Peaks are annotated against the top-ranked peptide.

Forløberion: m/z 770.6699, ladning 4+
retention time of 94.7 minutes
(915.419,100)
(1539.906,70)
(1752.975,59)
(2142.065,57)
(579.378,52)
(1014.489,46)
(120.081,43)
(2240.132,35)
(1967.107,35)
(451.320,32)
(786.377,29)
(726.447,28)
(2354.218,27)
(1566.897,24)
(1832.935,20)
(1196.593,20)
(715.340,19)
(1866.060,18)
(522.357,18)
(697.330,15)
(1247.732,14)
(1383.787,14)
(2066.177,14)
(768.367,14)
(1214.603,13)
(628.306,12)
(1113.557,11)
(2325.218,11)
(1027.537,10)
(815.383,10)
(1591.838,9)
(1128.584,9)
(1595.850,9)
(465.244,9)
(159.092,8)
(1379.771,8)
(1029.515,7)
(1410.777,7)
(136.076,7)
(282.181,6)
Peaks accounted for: 120.081 Imm-F, 136.076 Imm-Y, 159.092 Imm-W, 451.320 y1, 465.244 b1, 522.357 y2, 579.378 y3, 628.306 b2, 697.330 b3-H2O, 715.340 b3, 726.447 y4, 768.367 b4-H2O, 786.377 b4, 915.419 b5, 1014.489 b6, 1113.557 b7, 1196.593 b8-H2O, 1214.603 b8, 1247.732 y9, 1566.897 y11, 1752.975 y12, 1832.935 b12, 1866.060 y13, 1967.107 y14, 2066.177 y15, 2142.065 b15, 2354.218 b17
Suggested sequence: [TMTpro]-C[Carbamidomethyl]YSAEVVTLWYRPPDVLFGAK[TMTpro] (99%)
Modified residues: a TMTpro tag on the N-terminus, carbamidomethylation on C1 and a TMTpro tag on K21
Formula: C132[13C]14H221N29[15N]4O37S
Precursor error: +0.2 ppm
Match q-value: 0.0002
Source protein: Cyclin-dependent kinase 5 (Cdk5, Q03114)
Position in protein: 157-177
Species: Rattus norvegicus
Neutral mass: 3078.650 Da
Residues the ladder does not order: Y11-R12, P13-D15, V16-L17

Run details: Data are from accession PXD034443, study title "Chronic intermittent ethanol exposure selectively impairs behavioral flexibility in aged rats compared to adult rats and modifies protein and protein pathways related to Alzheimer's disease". Sample source (organism): Rattus norvegicus. Sample details: material: hippocampus; time: young adult (8 weeks old at start); tmt mix: ethanol gavage and water gavage rats; fraction: 17. The peptides result from digestion with trypsin. Spectra were acquired on Q Exactive HF.